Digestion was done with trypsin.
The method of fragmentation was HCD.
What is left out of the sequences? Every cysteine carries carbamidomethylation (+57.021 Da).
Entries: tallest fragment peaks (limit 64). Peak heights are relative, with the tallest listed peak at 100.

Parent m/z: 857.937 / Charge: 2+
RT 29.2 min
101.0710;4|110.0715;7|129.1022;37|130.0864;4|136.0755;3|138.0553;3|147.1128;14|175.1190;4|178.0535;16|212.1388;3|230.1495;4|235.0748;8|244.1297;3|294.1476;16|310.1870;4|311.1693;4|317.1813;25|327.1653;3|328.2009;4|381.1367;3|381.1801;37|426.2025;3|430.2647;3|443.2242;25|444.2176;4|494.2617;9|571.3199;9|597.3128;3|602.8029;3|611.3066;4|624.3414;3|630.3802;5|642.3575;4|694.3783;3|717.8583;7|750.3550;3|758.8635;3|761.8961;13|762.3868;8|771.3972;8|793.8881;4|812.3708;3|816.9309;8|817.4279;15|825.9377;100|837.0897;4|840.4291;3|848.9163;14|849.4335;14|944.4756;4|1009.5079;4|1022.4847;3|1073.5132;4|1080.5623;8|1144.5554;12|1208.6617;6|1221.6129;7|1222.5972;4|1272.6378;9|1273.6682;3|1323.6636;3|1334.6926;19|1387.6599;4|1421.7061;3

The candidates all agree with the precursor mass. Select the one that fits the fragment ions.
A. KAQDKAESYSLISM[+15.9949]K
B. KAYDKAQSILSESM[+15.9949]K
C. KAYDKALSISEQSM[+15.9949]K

A
Count the b and y ions that match: 20 for A, 6 for B and 6 for C.

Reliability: confident, 99%
Fragment matches: 101.0710 is imm. Q, 129.1022 is y1-H2O, 130.0864 is y1-NH3, 136.0755 is imm. Y, 147.1128 is y1, 230.1495 is y2-CH4SO, 235.0748 is internal SM[+15.9949], 244.1297 is internal DK, 294.1476 is y2, 310.1870 is b3-H2O, 311.1693 is b3-NH3, 317.1813 is y3-CH4SO, 328.2009 is b3, 381.1801 is y3, 426.2025 is b4-NH3, 430.2647 is y4-CH4SO, 443.2242 is b4, 494.2617 is y4, 571.3199 is b5, 602.8029 is b11-NH3++, 611.3066 is b11++, 624.3414 is b6-H2O, 630.3802 is y6-CH4SO, 642.3575 is b6, 694.3783 is y6, 771.3972 is b7, 793.8881 is y14++, 825.9377 is precursor-CH4SO++, 840.4291 is b8-H2O, 849.4335 is precursor-NH3++, 944.4756 is y8, 1073.5132 is y9, 1080.5623 is y10-CH4SO, 1144.5554 is y10, 1221.6129 is b11, 1272.6378 is y11, 1334.6926 is b12, 1387.6599 is y12, 1421.7061 is b13